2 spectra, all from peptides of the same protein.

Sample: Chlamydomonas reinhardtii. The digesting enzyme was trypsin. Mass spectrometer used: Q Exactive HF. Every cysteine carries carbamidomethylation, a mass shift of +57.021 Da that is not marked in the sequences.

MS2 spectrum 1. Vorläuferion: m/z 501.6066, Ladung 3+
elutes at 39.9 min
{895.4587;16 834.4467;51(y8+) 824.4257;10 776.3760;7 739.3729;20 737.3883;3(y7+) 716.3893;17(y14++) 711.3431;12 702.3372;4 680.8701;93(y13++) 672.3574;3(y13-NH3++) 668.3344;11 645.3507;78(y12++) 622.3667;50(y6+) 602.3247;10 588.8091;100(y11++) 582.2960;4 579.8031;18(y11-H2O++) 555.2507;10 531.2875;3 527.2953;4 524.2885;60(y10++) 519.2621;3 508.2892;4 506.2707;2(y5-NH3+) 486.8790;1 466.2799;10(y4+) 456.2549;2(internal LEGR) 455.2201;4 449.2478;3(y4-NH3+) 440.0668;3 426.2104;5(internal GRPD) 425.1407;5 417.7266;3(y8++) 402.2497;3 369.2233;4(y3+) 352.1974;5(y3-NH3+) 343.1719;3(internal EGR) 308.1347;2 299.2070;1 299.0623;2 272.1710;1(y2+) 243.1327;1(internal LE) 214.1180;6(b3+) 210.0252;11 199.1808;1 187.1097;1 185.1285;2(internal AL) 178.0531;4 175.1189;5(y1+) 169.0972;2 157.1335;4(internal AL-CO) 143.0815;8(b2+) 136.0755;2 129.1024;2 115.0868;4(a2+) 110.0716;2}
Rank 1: AAALEGRPDVGPPPR
Estimated confidence: 99%

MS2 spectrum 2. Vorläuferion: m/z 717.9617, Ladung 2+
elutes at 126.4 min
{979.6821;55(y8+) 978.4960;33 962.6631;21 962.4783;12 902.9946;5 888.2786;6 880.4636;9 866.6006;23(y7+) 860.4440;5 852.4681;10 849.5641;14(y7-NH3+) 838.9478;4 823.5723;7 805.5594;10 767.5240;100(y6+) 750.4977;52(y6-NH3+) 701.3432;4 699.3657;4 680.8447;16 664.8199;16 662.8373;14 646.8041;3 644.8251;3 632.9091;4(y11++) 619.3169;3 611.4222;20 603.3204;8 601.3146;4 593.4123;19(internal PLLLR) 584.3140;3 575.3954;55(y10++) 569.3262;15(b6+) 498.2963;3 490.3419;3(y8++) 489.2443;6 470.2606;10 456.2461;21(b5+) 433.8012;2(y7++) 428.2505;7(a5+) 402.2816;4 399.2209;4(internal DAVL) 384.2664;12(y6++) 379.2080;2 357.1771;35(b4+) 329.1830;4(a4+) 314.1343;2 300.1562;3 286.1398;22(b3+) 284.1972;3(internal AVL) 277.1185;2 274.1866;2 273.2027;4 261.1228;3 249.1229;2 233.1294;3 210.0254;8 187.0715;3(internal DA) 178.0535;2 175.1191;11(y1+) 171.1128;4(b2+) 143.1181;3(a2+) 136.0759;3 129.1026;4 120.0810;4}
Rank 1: AVDAVLVPLLLRR
Estimated confidence: 99%

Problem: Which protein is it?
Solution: Uncharacterized protein (CHLRE_07g324750v5, A0A2K3DJB0).

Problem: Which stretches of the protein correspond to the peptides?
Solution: AAALEGRPDVGPPPR (52-66), AVDAVLVPLLLRR (368-380).

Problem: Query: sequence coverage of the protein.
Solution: The sequence coverage is 28 of 382 residues, equal to 7%.